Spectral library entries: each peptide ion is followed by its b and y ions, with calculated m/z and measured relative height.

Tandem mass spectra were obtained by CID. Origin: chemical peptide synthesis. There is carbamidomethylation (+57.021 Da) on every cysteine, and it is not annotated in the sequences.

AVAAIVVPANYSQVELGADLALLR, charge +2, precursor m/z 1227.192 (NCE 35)
1829.9756 ... 100.00 [y17+], 624.4079 ... 15.99 [b7+], 525.3395 ... 15.56 [b6+], 1070.6205 ... 13.85 [y10+]
1071.1019 ... 13.85 [y20++], 1929.0439 ... 11.23 [y18+], 828.4938 ... 9.55 [y8+], 1384.7794 ... 8.24 [y13+]
941.5778 ... 7.60 [y9+], 915.4915 ... 7.43 [y17++], 1069.6040 ... 6.49 [b11+], 1625.8898 ... 6.37 [b16+]
1169.6888 ... 6.21 [y11+], 1512.8057 ... 5.55 [b15+], 1547.8428 ... 5.26 [y14+], 1661.8857 ... 4.92 [y15+]
426.2711 ... 4.87 [b5+], 1383.7631 ... 4.80 [b14+], 965.0256 ... 4.41 [y18++], 1753.9484 ... 4.28 [b18+]
700.4352 ... 3.90 [y6+], 906.5407 ... 3.81 [b10+], 1156.6361 ... 3.28 [b12+], 771.4723 ... 3.24 [y7+]
585.4083 ... 3.23 [y5+], 1014.5599 ... 3.13 [y19++], 1191.6732 ... 2.35 [y23++], 1732.9229 ... 2.29 [y16+]
1297.7474 ... 2.28 [y12+], 472.3242 ... 2.16 [y4+], 1982.0593 ... 2.14 [b20+], 1284.6947 ... 2.09 [b13+]
792.4978 ... 2.01 [b9+], 1682.9113 ... 1.80 [b17+], 721.4607 ... 1.78 [b8+], 1106.6205 ... 1.76 [y21++]
401.2871 ... 1.60 [y3+], 1868.9752 ... 1.09 [b19+], 774.4250 ... 0.65 [y14++], 649.3774 ... 0.58 [y12++]
866.9650 ... 0.41 [y16++]

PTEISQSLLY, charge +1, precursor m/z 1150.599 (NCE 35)
969.5251 ... 100.00 [b9+], 856.4411 ... 42.53 [b8+], 441.2344 ... 28.20 [b4+], 623.3399 ... 27.83 [y5+]
656.3250 ... 26.78 [b6+], 952.4986 ... 15.22 [y8+], 743.3570 ... 13.37 [b7+], 710.3719 ... 10.54 [y6+]
528.2664 ... 10.06 [b5+], 823.4560 ... 5.34 [y7+], 328.1503 ... 2.77 [b3+], 408.2493 ... 0.75 [y3+]
495.2813 ... 0.72 [y4+], 1053.5463 ... 0.06 [y9+]

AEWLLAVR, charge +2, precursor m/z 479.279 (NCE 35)
757.4719 ... 100.00 [y6+], 458.3085 ... 64.75 [y4+], 345.2245 ... 55.91 [y3+], 379.2396 ... 54.35 [y6++]
571.3926 ... 40.48 [y5+], 613.3344 ... 38.75 [b5+], 500.2504 ... 34.62 [b4+], 387.1663 ... 33.98 [b3+]
201.0870 ... 27.51 [b2+], 274.1874 ... 22.55 [y2+], 684.3715 ... 22.52 [b6+], 783.4399 ... 17.72 [b7+]
175.1190 ... 8.89 [y1+], 443.7609 ... 2.54 [y7++], 886.5145 ... 0.22 [y7+], 286.2000 ... 0.03 [y5++]

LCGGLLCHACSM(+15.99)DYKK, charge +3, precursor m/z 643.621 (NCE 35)
828.3705 ... 100.00 [y14++], 908.3859 ... 17.24 [y15++], 799.8598 ... 6.81 [y13++], 714.8071 ... 4.94 [y11++]
274.1220 ... 4.82 [b2+], 615.2648 ... 4.07 [b11++], 746.2960 ... 2.94 [b13++], 771.3491 ... 2.69 [y12++]
438.2711 ... 2.52 [y3+], 658.2650 ... 2.38 [y10++], 456.2149 ... 2.36 [b8++], 911.4226 ... 2.25 [b8+]
578.2497 ... 2.13 [y9++], 614.3331 ... 2.01 [b6+], 571.7488 ... 1.40 [b10++], 501.2490 ... 1.37 [b5+]
891.8752 ... 1.19 [b15++], 787.3655 ... 1.11 [y6+], 553.2980 ... 0.95 [y4+], 275.2078 ... 0.91 [y2+]
947.3961 ... 0.90 [y7+], 388.1649 ... 0.74 [b4+], 774.3637 ... 0.63 [b7+], 700.3334 ... 0.62 [y5+]
394.1864 ... 0.56 [y6++], 1018.4332 ... 0.55 [y8+], 1155.4922 ... 0.49 [y9+], 331.1435 ... 0.49 [b3+]
350.6703 ... 0.47 [y5++], 474.2017 ... 0.45 [y7++], 688.7825 ... 0.35 [b12++], 491.7335 ... 0.31 [b9++]
277.1526 ... 0.24 [y4++], 982.4597 ... 0.12 [b9+], 1315.5228 ... 0.10 [y10+], 1142.4904 ... 0.06 [b10+]
1598.7124 ... 0.05 [y13+], 1376.5577 ... 0.05 [b12+], 1655.7339 ... 0.05 [y14+], 1491.5847 ... 0.03 [b13+]

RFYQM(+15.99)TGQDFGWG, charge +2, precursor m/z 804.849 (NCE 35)
767.3326 ... 100.00 [b12++], 1290.5571 ... 17.25 [b10+], 1347.5786 ... 12.92 [b11+], 674.2930 ... 10.95 [b11++]
1028.4618 ... 9.46 [b8+], 766.3155 ... 8.81 [y7+], 1143.4888 ... 8.70 [b9+], 645.7822 ... 7.24 [b10++]
742.3341 ... 6.35 [b5+], 843.3818 ... 5.52 [b6+], 467.2401 ... 4.08 [b3+], 595.2987 ... 3.89 [b4+]
319.1401 ... 3.70 [y3+], 867.3632 ... 3.58 [y8+], 466.2085 ... 3.43 [y4+], 1142.4572 ... 3.31 [y10+]
262.1186 ... 2.88 [y2+], 709.2940 ... 2.75 [y6+], 581.2354 ... 2.67 [y5+], 900.4033 ... 2.67 [b7+]
1014.3986 ... 2.10 [y9+], 572.2480 ... 1.38 [b9++], 1305.5205 ... 1.11 [y11+], 304.1768 ... 0.72 [b2+]
450.7053 ... 0.23 [b7++], 1452.5889 ... 0.21 [y12+], 422.1945 ... 0.12 [b6++]

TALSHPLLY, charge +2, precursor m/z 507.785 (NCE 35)
833.4880 ... 100.00 [b8+], 842.4771 ... 60.99 [y7+], 182.0812 ... 33.18 [y1+], 720.4039 ... 25.59 [b7+]
417.2476 ... 24.84 [b8++], 729.3930 ... 24.29 [y6+], 295.1652 ... 17.25 [y2+], 173.0921 ... 13.79 [b2+]
408.2493 ... 6.44 [y3+], 421.7422 ... 6.12 [y7++], 286.1761 ... 5.55 [b3+], 360.7056 ... 3.13 [b7++]
642.3610 ... 3.10 [y5+], 913.5142 ... 1.78 [y8+], 373.2082 ... 1.45 [b4+], 457.2607 ... 1.12 [y8++]
607.3198 ... 0.59 [b6+]

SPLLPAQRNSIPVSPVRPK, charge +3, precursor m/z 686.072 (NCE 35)
879.5411 ... 100.00 [y8+], 823.4785 ... 94.43 [y15++], 440.2742 ... 52.88 [y8++], 1177.6688 ... 29.37 [b11+]
589.3380 ... 27.54 [b11++], 532.7960 ... 16.41 [b10++], 411.2602 ... 15.28 [b4+], 936.5625 ... 11.17 [y17++]
298.1761 ... 10.93 [b3+], 596.3879 ... 10.20 [y5+], 782.4883 ... 5.89 [y7+], 907.0258 ... 3.50 [b17++]
774.9521 ... 3.36 [y14++], 739.4335 ... 3.36 [y13++], 597.3537 ... 3.32 [y11++], 637.8644 ... 2.80 [b12++]
1064.5847 ... 2.77 [b10+], 730.9146 ... 2.28 [b14++], 863.5098 ... 1.84 [b8+], 489.2800 ... 1.73 [b9++]
342.2136 ... 1.56 [y6++], 779.4410 ... 1.30 [b15++], 707.4086 ... 1.21 [b7+], 675.4042 ... 1.16 [y12++]
955.5522 ... 1.12 [b18++], 496.8162 ... 1.00 [y9++], 499.3351 ... 0.94 [y4+], 400.2667 ... 0.92 [y3+]
579.3501 ... 0.90 [b6+], 992.6251 ... 0.86 [y9+], 540.3322 ... 0.82 [y10++], 432.2585 ... 0.82 [b8++]
508.3130 ... 0.74 [b5+], 977.5527 ... 0.72 [b9+], 244.1656 ... 0.44 [y2+], 1079.6571 ... 0.42 [y10+]
687.3986 ... 0.24 [b13++], 1373.7899 ... 0.21 [b13+], 1193.7001 ... 0.19 [y11+], 391.7478 ... 0.16 [y7++]
250.1712 ... 0.13 [y4++], 1460.8220 ... 0.05 [b14+], 200.6370 ... 0.02 [y3++], 683.4199 ... 0.02 [y6+]
1274.7216 ... 0.01 [b12+]

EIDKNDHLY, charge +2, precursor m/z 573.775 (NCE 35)
483.2380 ... 100.00 [b8++], 426.6960 ... 60.64 [b7++], 852.3846 ... 56.84 [b7+], 904.4159 ... 44.41 [y7+]
295.1652 ... 42.43 [y2+], 452.7116 ... 28.81 [y7++], 395.1981 ... 24.45 [y6++], 661.2940 ... 21.94 [y5+]
509.2536 ... 18.33 [y8++], 432.2242 ... 17.99 [y3+], 789.3890 ... 16.77 [y6+], 547.2511 ... 13.98 [y4+]
715.3257 ... 12.11 [b6+], 243.1339 ... 6.96 [b2+], 182.0812 ... 6.43 [y1+], 965.4687 ... 3.30 [b8+]
600.2988 ... 2.01 [b5+], 486.2558 ... 1.95 [b4+], 358.1609 ... 1.72 [b3+], 358.1665 ... 1.72 [b6++]
331.1506 ... 0.62 [y5++], 274.1292 ... 0.55 [y4++], 1017.5000 ... 0.39 [y8+]

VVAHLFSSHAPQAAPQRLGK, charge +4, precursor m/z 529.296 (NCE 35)
673.3542 ... 100.00 [b13++], 698.4308 ... 90.72 [y6+], 637.6831 ... 57.62 [b18+++], 637.8356 ... 57.62 [b12++]
489.7614 ... 41.11 [b9++], 349.7190 ... 39.28 [y6++], 569.9811 ... 31.45 [y16+++], 568.8304 ... 30.54 [y11++]
425.2423 ... 25.63 [y12+++], 425.5595 ... 25.63 [b12+++], 854.4681 ... 25.00 [y16++], 708.8727 ... 24.74 [b14++]
520.3242 ... 17.61 [b5+], 797.9261 ... 17.15 [y15++], 672.3693 ... 16.97 [y19+++], 355.8770 ... 15.20 [y10+++]
449.2386 ... 11.18 [b13+++], 199.1441 ... 10.31 [b2+], 840.5050 ... 9.90 [y8+], 473.3195 ... 9.82 [y4+]
680.8759 ... 9.18 [y13++], 656.6902 ... 8.39 [b19+++], 841.4567 ... 7.88 [b8+], 724.3918 ... 7.62 [y14++]
769.4679 ... 6.91 [y7+], 533.3118 ... 6.05 [y10++], 385.2376 ... 5.85 [y7++], 483.2637 ... 5.44 [y14+++]
1049.5527 ... 5.33 [b10+], 601.3780 ... 5.33 [y5+], 379.5560 ... 4.98 [y11+++], 407.2401 ... 4.36 [b4+]
667.3926 ... 4.24 [b6+], 421.2320 ... 3.76 [b8++], 484.7854 ... 3.33 [y9++], 573.8063 ... 3.02 [b11++]
754.4246 ... 2.37 [b7+], 323.5261 ... 2.32 [y9+++], 270.1812 ... 2.18 [b3+], 1065.6163 ... 1.68 [y10+]
377.7159 ... 1.48 [b7++], 317.2183 ... 1.30 [y3+], 204.1237 ... 1.21 [b4++], 204.1343 ... 1.21 [y2+]
978.5156 ... 1.03 [b9+], 968.5636 ... 1.02 [y9+], 922.9976 ... 0.61 [y17++], 334.2000 ... 0.57 [b6++]
201.1309 ... 0.50 [y5+++], 532.2864 ... 0.49 [y15+++], 159.1128 ... 0.39 [y3++], 237.1634 ... 0.36 [y4++]
257.1608 ... 0.30 [y7+++], 757.3992 ... 0.29 [b15++], 821.4285 ... 0.28 [b16++], 158.4447 ... 0.20 [y4+++]
301.1927 ... 0.17 [y5++], 260.6657 ... 0.11 [b5++], 547.9547 ... 0.10 [b16+++], 899.4790 ... 0.08 [b17++]
1136.6534 ... 0.08 [y11+], 984.5317 ... 0.07 [b19++], 958.5161 ... 0.07 [y18++]

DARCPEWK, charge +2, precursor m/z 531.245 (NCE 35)
473.7318 ... 100.00 [y7++], 729.2985 ... 87.60 [b6+], 333.1921 ... 47.90 [y2+], 915.3777 ... 20.20 [b7+]
503.2031 ... 9.03 [b4+], 559.2875 ... 3.79 [y4+], 458.1925 ... 3.76 [b7++], 719.3181 ... 3.16 [y5+]
343.1725 ... 2.55 [b3+], 438.2133 ... 1.86 [y6++], 600.2559 ... 1.44 [b5+], 365.1529 ... 1.00 [b6++]
187.0713 ... 0.94 [b2+], 462.2347 ... 0.70 [y3+], 875.4193 ... 0.61 [y6+], 360.1627 ... 0.52 [y5++]
300.6316 ... 0.41 [b5++], 252.1052 ... 0.21 [b4++], 280.1474 ... 0.20 [y4++]

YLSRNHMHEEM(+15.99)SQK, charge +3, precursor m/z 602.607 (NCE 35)
830.3538 ... 100.00 [b13++], 584.7695 ... 85.50 [b9++], 765.3328 ... 70.61 [y12++], 452.6951 ... 47.05 [y7++]
766.3245 ... 42.53 [b12++], 771.3896 ... 37.35 [b6+], 821.8749 ... 36.60 [y13++], 767.3240 ... 34.42 [y6+]
520.2482 ... 34.23 [b8++], 520.2878 ... 34.23 [b4+], 904.3829 ... 24.45 [y7+], 649.2908 ... 24.33 [b10++]
518.2153 ... 22.79 [y8++], 902.4301 ... 21.45 [b7+], 722.8085 ... 14.22 [b11++], 451.7187 ... 14.06 [b7++]
638.2814 ... 9.64 [y5+], 634.3307 ... 8.42 [b5+], 509.2388 ... 7.20 [y4+], 386.1985 ... 6.14 [b6++]
277.1547 ... 5.71 [b2+], 1035.4233 ... 4.92 [y8+], 362.2034 ... 4.34 [y3+], 364.1867 ... 3.69 [b3+]
275.1714 ... 2.64 [y2+], 1039.4890 ... 1.92 [b8+], 384.1656 ... 0.32 [y6++]

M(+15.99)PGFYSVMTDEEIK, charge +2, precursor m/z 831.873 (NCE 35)
865.3972 ... 100.00 [y7+], 1051.4976 ... 84.18 [y9+], 612.2487 ... 68.21 [b5+], 1214.5609 ... 65.23 [y10+]
758.3554 ... 59.38 [y13++], 798.3491 ... 45.73 [b7+], 1418.6508 ... 41.50 [y12+], 709.8290 ... 37.87 [y12++]
633.3090 ... 35.21 [y5+], 1361.6294 ... 34.84 [y11+], 964.4656 ... 34.30 [y8+], 734.3567 ... 34.25 [y6+]
929.3896 ... 31.49 [b8+], 1403.5494 ... 25.81 [b12+], 699.2807 ... 23.77 [b6+], 1145.4642 ... 23.77 [b10+]
518.2820 ... 22.73 [y4+], 607.7841 ... 22.64 [y10++], 302.1169 ... 22.08 [b3+], 526.2524 ... 20.87 [y9++]
1516.6334 ... 20.79 [b13+], 389.2395 ... 20.28 [y3+], 1515.7036 ... 17.24 [y13+], 1274.5068 ... 16.88 [b11+]
433.2022 ... 16.71 [y7++], 449.1853 ... 12.54 [b4+], 681.3183 ... 8.88 [y11++], 260.1969 ... 7.11 [y2+]
1030.4373 ... 6.59 [b9+], 245.0954 ... 5.87 [b2+]

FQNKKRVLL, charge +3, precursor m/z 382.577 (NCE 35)
435.7978 ... 100.00 [y7++], 507.8140 ... 88.57 [b8++], 499.8271 ... 69.24 [y8++], 500.3555 ... 32.64 [y4+]
276.1343 ... 15.65 [b2+], 132.1019 ... 12.70 [y1+], 628.4504 ... 6.71 [y5+], 245.1860 ... 5.68 [y2+]
323.6872 ... 5.36 [b5++], 314.7289 ... 4.86 [y5++], 451.2720 ... 4.65 [b7++], 401.7378 ... 3.80 [b6++]
390.1772 ... 1.35 [b3+], 518.2722 ... 1.09 [b4+], 756.5454 ... 0.77 [y6+], 250.6814 ... 0.42 [y4++]
646.3671 ... 0.19 [b5+], 378.7763 ... 0.13 [y6++], 901.5366 ... 0.11 [b7+], 344.2544 ... 0.08 [y3+]